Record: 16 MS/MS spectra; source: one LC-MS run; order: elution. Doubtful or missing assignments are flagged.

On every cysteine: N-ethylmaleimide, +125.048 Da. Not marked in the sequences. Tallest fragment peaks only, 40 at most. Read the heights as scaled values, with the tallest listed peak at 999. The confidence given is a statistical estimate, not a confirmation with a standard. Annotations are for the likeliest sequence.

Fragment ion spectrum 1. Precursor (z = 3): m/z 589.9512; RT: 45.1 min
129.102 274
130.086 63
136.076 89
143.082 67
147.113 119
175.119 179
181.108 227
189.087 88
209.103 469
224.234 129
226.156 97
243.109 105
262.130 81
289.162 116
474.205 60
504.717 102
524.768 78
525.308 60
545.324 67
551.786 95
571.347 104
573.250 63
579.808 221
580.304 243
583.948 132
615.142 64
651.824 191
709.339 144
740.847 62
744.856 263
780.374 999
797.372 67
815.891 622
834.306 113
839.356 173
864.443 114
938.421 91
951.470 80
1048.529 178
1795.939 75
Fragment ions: 143.082 int AA, 175.119 y1, 181.108 a2, 209.103 b2, 262.130 b3-H2O, 289.162 y2, 551.786 y9^2, 583.948 p-H2O^3, 651.824 y11^2, 709.339 y12^2, 744.856 y13^2, 780.374 y14^2, 797.372 b15^2, 815.891 y15^2
Leading candidate: HAAADAEAQ(+0.98)SLRQENR
Posterior probability: 45%
Close rivals: HAAADAEAQSLRQ(+0.98)ENR 45%

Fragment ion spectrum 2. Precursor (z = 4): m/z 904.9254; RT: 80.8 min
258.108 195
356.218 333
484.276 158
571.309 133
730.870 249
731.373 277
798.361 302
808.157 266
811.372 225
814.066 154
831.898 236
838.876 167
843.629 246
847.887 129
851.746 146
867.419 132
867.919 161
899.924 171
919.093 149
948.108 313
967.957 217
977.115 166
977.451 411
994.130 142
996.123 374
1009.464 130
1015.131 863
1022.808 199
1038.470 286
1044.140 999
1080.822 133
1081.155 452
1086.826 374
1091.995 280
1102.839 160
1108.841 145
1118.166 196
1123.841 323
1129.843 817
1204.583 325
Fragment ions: 258.108 int EQ, 356.218 b3, 484.276 b4, 571.309 b5, 730.870 y15^2, 731.373 y15^2+i, 831.898 y17^2, 851.746 y25^3, 867.419 y18^2, 867.919 y18^2+i, 899.924 p-NH3^4, 919.093 y27^3, 948.108 y28^3, 967.957 y20^2, 977.115 y29^3, 977.451 y29^3+i, 996.123 y30^3, 1015.131 y31^3, 1044.140 y32^3, 1086.826 y33^3, 1091.995 y22^2, 1129.843 y34^3, 1204.583 y12
Leading candidate: LIEQSGGSSSDEKITM(+15.99)NSASDAGKTEAGAQGNSLEK with an M+3 precursor
Posterior probability: 90%
Chemical formula: C144H241N43O63S
Cleavages seen: 15 of 35
Order not fixed by the main ion series: S10-D11, E12-I14, T15-M16, N17-S18, S20-D21, A22-K24, T25-K36

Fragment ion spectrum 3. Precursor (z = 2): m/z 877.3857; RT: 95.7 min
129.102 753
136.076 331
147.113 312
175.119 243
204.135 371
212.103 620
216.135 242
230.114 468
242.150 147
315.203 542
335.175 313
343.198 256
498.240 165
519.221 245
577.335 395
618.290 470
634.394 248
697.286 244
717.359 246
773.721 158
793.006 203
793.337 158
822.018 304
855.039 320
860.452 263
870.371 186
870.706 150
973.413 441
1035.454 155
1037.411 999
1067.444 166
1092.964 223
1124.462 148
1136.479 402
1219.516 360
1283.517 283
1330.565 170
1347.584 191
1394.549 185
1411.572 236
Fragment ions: 129.102 y1-H2O, 136.076 Y immonium, 147.113 y1, 204.135 y2, 212.103 b3-H2O, 230.114 b3, 242.150 int IQ, 315.203 a4, 335.175 y3, 343.198 b4, 498.240 y4, 618.290 b6, 697.286 y12-H2O^2, 717.359 b7, 1037.411 y9, 1136.479 y10, 1219.516 y11-CH4SO, 1283.517 y11, 1394.549 y12-NH3, 1411.572 y12
Leading candidate: ASAIQM(+15.99)VGTM(+31.99)SMYMGK
Posterior probability: 55%
Close rivals: ASAIQM(+15.99)VGTMSM(+31.99)YMGK 35%

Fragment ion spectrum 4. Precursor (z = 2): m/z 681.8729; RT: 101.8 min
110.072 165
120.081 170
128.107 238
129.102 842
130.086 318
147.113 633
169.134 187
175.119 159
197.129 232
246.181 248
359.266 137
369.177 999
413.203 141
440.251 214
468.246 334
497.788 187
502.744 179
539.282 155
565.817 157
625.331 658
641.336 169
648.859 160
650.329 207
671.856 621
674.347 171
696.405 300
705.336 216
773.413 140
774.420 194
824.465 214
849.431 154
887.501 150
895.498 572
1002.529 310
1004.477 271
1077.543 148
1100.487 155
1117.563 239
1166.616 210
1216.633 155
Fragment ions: 110.072 H immonium, 129.102 y1-H2O, 130.086 y1-NH3, 147.113 y1, 169.134 a2, 197.129 b2, 246.181 y2, 359.266 y3, 369.177 b4, 440.251 a5, 468.246 b5, 497.788 y9^2, 502.744 b10^2, 539.282 b6, 696.405 y6, 824.465 y7, 895.498 y8, 1004.477 b10, 1117.563 b11, 1166.616 y11, 1216.633 b12
Leading candidate: (+26.02)-IGGDVAQHAELVK
Posterior probability: 25%
Close rivals: anything else 75%

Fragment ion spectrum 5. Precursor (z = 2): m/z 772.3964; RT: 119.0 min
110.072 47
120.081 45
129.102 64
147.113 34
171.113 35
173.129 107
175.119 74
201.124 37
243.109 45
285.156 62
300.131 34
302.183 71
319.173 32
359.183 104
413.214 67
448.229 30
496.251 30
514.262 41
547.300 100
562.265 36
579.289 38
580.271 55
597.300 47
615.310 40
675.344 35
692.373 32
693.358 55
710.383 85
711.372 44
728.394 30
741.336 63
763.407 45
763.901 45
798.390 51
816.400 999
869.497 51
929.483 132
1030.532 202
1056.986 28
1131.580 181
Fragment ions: 171.113 b2, 175.119 y1, 243.109 int NQ, 285.156 b3, 300.131 int GNQ, 359.183 y2-H2O, 413.214 b4, 448.229 y3, 496.251 b5-H2O, 514.262 b5, 547.300 y4, 597.300 b6-H2O, 615.310 b6, 710.383 b7-H2O, 711.372 b7-NH3, 728.394 b7, 798.390 y7-H2O, 816.400 y7, 929.483 y8, 1030.532 y9, 1131.580 y10
Leading candidate: LGNQTTIPGDVAW(+15.99)R
Posterior probability: 75%
Close rivals: anything else 25%

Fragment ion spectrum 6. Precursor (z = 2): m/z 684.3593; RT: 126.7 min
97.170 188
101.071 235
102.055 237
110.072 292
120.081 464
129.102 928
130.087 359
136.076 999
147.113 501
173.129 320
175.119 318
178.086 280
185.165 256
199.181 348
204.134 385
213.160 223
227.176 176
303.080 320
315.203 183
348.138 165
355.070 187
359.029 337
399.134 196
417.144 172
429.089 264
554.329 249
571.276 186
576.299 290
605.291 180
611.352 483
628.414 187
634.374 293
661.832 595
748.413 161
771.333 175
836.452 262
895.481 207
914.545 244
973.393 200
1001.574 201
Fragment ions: 101.071 Q immonium, 136.076 Y immonium, 175.119 y1, 628.414 y6, 914.545 y9, 1001.574 y10
Leading candidate: SDYSGTQGLGLLR with an M+1 precursor
Posterior probability: 60%
Close rivals: anything else 40%

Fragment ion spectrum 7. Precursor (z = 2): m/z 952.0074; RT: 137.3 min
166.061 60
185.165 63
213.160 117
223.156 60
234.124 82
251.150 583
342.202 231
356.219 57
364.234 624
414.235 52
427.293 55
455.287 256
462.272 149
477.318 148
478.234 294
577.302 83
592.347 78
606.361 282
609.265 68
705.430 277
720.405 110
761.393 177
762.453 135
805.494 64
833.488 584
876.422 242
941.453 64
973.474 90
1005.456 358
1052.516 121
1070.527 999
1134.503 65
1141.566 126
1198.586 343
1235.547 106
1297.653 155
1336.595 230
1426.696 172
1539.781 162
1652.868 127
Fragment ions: 223.156 a2, 251.150 b2, 342.202 int IEV, 356.219 int IIE, 364.234 b3, 455.287 int IIEV, 462.272 y4, 477.318 b4, 606.361 b5, 609.265 int PPN(+0.98)GNQ, 705.430 b6, 761.393 y7, 762.453 b7, 805.494 a8, 833.488 b8, 876.422 y8, 973.474 y9, 1070.527 y10, 1141.566 y11, 1198.586 y12, 1297.653 y13, 1426.696 y14, 1539.781 y15, 1652.868 y16
Leading candidate: LHIIEVGAPPN(+0.98)GNQPFAK
Posterior probability: 98%
Chemical formula: C87H135N23O25
Cleavages seen: 11 of 17
Order not fixed by the main ion series: L1-H2, G12-Q14, P15-K18

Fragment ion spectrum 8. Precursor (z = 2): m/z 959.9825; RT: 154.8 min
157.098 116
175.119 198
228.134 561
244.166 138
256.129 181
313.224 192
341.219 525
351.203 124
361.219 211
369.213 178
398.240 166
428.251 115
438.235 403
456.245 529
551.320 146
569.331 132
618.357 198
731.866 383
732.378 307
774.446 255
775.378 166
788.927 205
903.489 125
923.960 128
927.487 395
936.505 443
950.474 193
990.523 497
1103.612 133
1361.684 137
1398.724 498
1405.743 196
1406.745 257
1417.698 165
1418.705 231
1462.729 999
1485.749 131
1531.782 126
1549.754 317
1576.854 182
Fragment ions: 157.098 int GV, 175.119 y1, 228.134 a3, 256.129 b3, 341.219 a4, 351.203 b4-H2O, 361.219 y3, 369.213 b4, 428.251 a5, 438.235 b5-H2O, 456.245 b5, 618.357 y6, 731.866 y14^2, 774.446 y8, 775.378 y15^2, 903.489 y9, 923.960 y18^2, 927.487 p-CH4SO^2, 950.474 p-H2O^2, 990.523 y10, 1103.612 y11, 1398.724 y14-CH4SO, 1462.729 y14, 1485.749 y15-CH4SO, 1549.754 y15
Leading candidate: APSLSPDM(+15.99)ISEGVSAVSVR with an M+1 precursor
Posterior probability: 99%
Chemical formula: C80H136N22O30S
Cleavages seen: 11 of 18
Order not fixed by the main ion series: P2-S3, P6-M8, G12-V13, S14-V16, S17-V18

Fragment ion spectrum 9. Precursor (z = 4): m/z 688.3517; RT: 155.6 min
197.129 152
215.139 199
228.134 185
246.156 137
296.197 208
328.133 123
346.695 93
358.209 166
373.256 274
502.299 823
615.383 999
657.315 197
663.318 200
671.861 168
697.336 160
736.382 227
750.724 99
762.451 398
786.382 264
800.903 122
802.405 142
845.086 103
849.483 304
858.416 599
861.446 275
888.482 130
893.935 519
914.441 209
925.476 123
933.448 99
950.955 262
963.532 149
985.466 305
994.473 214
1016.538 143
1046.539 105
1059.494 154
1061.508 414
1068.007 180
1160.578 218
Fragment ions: 346.695 b7^2, 373.256 y3, 502.299 y4, 615.383 y5, 663.318 b18^3, 671.861 b12^2, 736.382 b13^2, 762.451 y6, 800.903 b14^2, 849.483 y7, 858.416 b15^2, 893.935 b16^2, 950.955 b17^2, 963.532 y8, 985.466 b18-H2O^2, 994.473 b18^2, 1059.494 b19-NH3^2, 1068.007 b19^2
Leading candidate: KAHNGALPRPWNEEDANSFLEVVR with an M+1 precursor
Posterior probability: 90%
Chemical formula: C121H185N37O37
Cleavages seen: 11 of 23
Order not fixed by the main ion series: K1-L7, P8-N12, V22-R24

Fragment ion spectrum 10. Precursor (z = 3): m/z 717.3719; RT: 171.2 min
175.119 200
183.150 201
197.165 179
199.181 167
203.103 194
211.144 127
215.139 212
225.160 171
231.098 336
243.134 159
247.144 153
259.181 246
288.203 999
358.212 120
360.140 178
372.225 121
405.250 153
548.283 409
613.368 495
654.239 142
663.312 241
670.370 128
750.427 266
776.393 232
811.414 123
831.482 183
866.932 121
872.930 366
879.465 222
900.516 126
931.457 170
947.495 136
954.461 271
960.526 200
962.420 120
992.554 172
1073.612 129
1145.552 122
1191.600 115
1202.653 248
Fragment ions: 175.119 y1, 183.150 int PI-CO, 211.144 int PI, 215.139 int IE-CO, 225.160 b2-NH3, 243.134 int IE, 288.203 y2, 405.250 b3, 613.368 y5, 654.239 int PDYYD, 750.427 y6, 872.930 y14^2, 879.465 y7, 931.457 b15^2, 954.461 y15^2, 992.554 y8, 1073.612 y9-H2O
Leading candidate: KIYPDYYDVIEHPIDLR with an M+1 precursor
Posterior probability: 99%
Chemical formula: C101H149N23O29
Cleavages seen: 8 of 16
Order not fixed by the main ion series: K1-I2, P4-V9, P13-D15

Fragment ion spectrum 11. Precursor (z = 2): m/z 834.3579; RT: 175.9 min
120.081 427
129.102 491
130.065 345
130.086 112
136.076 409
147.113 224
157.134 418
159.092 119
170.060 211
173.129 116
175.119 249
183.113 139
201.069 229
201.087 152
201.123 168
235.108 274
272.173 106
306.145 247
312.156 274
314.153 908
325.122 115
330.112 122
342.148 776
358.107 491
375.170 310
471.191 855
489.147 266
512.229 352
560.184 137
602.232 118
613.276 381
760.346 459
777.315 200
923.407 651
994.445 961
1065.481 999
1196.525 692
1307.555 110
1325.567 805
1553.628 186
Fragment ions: 120.081 F immonium, 129.102 y1-H2O, 130.086 y1-NH3, 136.076 Y immonium, 147.113 y1, 235.108 int AY, 306.145 int AAY, 314.153 a2, 330.112 int CE-CO, 342.148 b2, 358.107 int CE, 375.170 y2, 471.191 b3, 489.147 int CEM, 512.229 y3, 560.184 int CEMA, 602.232 b4, 613.276 y4, 760.346 y5, 777.315 y11^2, 923.407 y6, 994.445 y7, 1065.481 y8, 1196.525 y9, 1307.555 y10-H2O, 1325.567 y10, 1553.628 y11
Leading candidate: LCEMAAYFTHCK with an M+1 precursor
Posterior probability: 99%
Chemical formula: C74H107N17O21S3
Cleavages seen: 11 of 11
Order not fixed by the main ion series: none

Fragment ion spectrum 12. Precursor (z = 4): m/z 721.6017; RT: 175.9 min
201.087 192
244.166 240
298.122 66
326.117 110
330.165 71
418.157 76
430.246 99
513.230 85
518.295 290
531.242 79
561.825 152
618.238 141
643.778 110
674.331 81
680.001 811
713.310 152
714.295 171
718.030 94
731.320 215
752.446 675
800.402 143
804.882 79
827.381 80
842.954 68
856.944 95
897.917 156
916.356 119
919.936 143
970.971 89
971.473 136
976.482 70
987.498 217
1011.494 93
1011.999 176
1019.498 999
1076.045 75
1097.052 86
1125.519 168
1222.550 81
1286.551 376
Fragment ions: 201.087 b2, 244.166 y2, 298.122 int PC-CO, 326.117 int PC, 330.165 int TDL, 418.157 int SNTD, 430.246 y3, 561.825 y9^2, 618.238 b6, 680.001 y16^3, 713.310 b7-H2O, 714.295 b7-NH3, 731.320 b7, 752.446 y6, 800.402 y13^2, 827.381 b8-NH3, 856.944 y14^2, 970.971 y15^2, 971.473 y15^2+i, 987.498 y16-CH4SO^2, 1019.498 y16^2, 1076.045 y17^2
Leading candidate: AESNTDLLPCLTM(+15.99)NDVRDPPKWPK with an M+2 precursor
Posterior probability: 90%
Chemical formula: C125H197N33O41S2
Cleavages seen: 11 of 23
Order not fixed by the main ion series: A1-E2, S3-D6, T12-D15, V16-D18, P19-K21, P23-K24

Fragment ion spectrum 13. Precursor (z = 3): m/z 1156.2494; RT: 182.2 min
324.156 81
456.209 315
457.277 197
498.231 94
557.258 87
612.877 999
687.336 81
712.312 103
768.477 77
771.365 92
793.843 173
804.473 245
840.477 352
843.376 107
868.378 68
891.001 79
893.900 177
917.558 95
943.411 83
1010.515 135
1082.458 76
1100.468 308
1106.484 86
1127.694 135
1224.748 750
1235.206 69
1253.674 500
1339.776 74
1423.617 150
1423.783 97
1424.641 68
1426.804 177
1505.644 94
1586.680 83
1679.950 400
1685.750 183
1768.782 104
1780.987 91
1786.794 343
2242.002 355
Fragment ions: 324.156 int PPE, 456.209 int PGVSD, 457.277 y4, 612.877 y11^2, 687.336 int PPEYVT, 712.312 b12^2, 771.365 b7, 793.843 b13^2, 804.473 y7, 840.477 y16^2, 843.376 b14^2, 891.001 y17^2, 893.900 b15^2, 917.558 y8, 1082.458 b9-H2O, 1100.468 b9, 1127.694 y10, 1224.748 y11, 1339.776 y12, 1423.617 b12, 1426.804 y13, 1586.680 b13, 1679.950 y16, 1685.750 b14, 1768.782 b15-H2O, 1780.987 y17, 1786.794 b15, 2242.002 b20
Leading candidate: TRPDSVDCTPPEYVTPGVSDPPILPLHPNVK with an M+1 precursor
Posterior probability: 90%
Chemical formula: C155H241N39O49S
Cleavages seen: 13 of 30
Order not fixed by the main ion series: T1-D7, C8-T9, P10-E12, P16-V18, P22-I23, P25-H27, P28-K31

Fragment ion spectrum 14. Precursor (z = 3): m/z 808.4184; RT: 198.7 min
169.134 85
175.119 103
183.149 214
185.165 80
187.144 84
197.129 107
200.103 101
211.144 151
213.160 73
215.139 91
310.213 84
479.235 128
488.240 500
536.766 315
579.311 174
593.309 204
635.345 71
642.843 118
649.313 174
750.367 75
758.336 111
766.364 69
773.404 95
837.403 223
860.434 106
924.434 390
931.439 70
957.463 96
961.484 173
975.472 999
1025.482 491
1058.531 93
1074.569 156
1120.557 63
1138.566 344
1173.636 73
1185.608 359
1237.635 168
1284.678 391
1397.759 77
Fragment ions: 183.149 int PL-CO, 185.165 int LV-CO, 187.144 y3^2, 197.129 int LT-H2O, 211.144 int PL, 213.160 int LV, 215.139 int LT, 310.213 int PLV, 479.235 b8-H2O^2, 488.240 b8^2, 536.766 b9^2, 593.309 b10^2, 635.345 y5, 642.843 b11^2, 649.313 b5, 750.367 y6, 773.404 y7-CH4SO, 837.403 y7, 860.434 y8-CH4SO, 924.434 y8, 957.463 b8-H2O, 961.484 y9-CH4SO, 975.472 b8, 1025.482 y9, 1074.569 y10-CH4SO, 1120.557 y10-H2O, 1138.566 y10, 1173.636 y11-CH4SO, 1185.608 b10, 1237.635 y11, 1284.678 b11, 1397.759 b12
Leading candidate: CIAVHPTQPLVLTSSDDM(+15.99)LIK with an M+1 precursor
Posterior probability: 99%
Chemical formula: C106H176N26O34S2
Cleavages seen: 11 of 20
Order not fixed by the main ion series: C1-H5, P6-Q8, D17-M18, L19-K21

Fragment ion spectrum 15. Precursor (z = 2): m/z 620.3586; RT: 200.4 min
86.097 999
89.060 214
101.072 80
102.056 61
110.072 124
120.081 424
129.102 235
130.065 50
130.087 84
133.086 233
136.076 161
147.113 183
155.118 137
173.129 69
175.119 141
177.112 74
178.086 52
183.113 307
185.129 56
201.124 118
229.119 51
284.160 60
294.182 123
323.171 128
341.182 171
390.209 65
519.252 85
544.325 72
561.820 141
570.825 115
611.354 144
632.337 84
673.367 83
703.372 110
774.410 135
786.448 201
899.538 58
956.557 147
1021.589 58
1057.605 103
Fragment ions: 86.097 L/I immonium, 102.056 E immonium, 110.072 H immonium, 120.081 F immonium, 129.102 y1-H2O, 130.087 y1-NH3, 147.113 y1, 155.118 a2, 183.113 b2, 284.160 b3, 294.182 y2, 323.171 b4-H2O, 341.182 b4, 544.325 y4, 611.354 p-H2O^2, 673.367 y5, 786.448 y6, 899.538 y7, 956.557 y8, 1057.605 y9
Leading candidate: (+26.02)-VGTGILEHLFK
Posterior probability: 70%
Close rivals: anything else 30%

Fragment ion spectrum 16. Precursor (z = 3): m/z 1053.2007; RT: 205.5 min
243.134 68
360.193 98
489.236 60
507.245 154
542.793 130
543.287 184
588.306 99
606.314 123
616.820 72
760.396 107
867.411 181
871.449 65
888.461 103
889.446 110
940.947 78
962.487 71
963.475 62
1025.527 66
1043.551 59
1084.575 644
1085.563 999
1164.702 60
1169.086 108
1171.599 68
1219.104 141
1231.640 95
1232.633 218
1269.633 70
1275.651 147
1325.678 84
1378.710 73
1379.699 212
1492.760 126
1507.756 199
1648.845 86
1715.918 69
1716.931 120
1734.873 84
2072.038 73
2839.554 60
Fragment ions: 243.134 int IE, 360.193 b3-H2O, 489.236 b4-H2O, 507.245 b4, 543.287 y9^2, 588.306 b5-H2O, 606.314 b5, 616.820 y10^2, 760.396 y6, 889.446 y7, 962.487 b18^2, 1085.563 y9, 1219.104 y22^2, 1232.633 y10, 1275.651 y23^2, 1379.699 y11, 1492.760 b14, 1507.756 y12, 1648.845 b16, 1734.873 y15
Leading candidate: YTIEVLTTDADKAAGVQFFPVQ(+0.98)QQTEVR with an M+2 precursor
Posterior probability: 65%
Close rivals: YTIEVLTTDADKAAGVQ(+0.98)FFPVQQQTEVR with an M+2 precursor 20%; anything else 15%

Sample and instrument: Organism of origin: Drosophila melanogaster. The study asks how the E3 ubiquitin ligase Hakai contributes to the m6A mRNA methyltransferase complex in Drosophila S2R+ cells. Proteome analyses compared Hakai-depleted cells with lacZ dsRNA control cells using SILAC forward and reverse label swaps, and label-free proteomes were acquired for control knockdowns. Protease: trypsin. Mass spectrometer Q Exactive Plus, fragmentation HCD.